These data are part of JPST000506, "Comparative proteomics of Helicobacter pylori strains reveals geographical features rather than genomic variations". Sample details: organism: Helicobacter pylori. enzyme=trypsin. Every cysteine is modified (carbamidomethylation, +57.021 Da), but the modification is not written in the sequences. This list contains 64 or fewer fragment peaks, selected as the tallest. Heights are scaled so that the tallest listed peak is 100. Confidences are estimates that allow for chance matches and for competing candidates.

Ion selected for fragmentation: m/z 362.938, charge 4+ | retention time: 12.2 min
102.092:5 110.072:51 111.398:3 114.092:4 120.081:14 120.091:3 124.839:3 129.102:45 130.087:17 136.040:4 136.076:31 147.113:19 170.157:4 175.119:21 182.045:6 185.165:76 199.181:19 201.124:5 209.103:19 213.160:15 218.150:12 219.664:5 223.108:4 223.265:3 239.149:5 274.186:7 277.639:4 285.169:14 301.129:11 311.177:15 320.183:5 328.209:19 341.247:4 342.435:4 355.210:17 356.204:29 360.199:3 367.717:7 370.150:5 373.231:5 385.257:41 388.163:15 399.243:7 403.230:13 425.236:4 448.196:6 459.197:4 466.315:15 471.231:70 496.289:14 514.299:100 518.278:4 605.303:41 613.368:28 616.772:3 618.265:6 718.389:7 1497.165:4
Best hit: RAGADM[+15.9949]IISYHAK
Confidence: 99%
Molecular formula: C62H101N19O19S; Theoretical neutral mass: 1447.7242 Da; Matched intensity: 46%; Bonds covered: 10 of 12; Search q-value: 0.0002; Protein match: Delta-aminolevulinic acid dehydratase (hemB, P56074); Residues: 302-314; Protein's organism: Helicobacter pylori; Order not shown by the fragments: R1-G3
Fragment matches:
imm. H: 110.072
y1-H2O: 129.102
y1-NH3: 130.087
imm. Y: 136.076
y1: 147.113
y2-NH3: 201.124
y2: 218.150
b3: 285.169
b6-NH3^2+: 301.129
a4: 328.209
y3: 355.210
b4: 356.204
int. SYH-H2O: 370.150
int. SYH: 388.163
int. SYHA: 459.197
b5: 471.231
y4: 518.278
y5: 605.303
b6: 618.265
y6: 718.389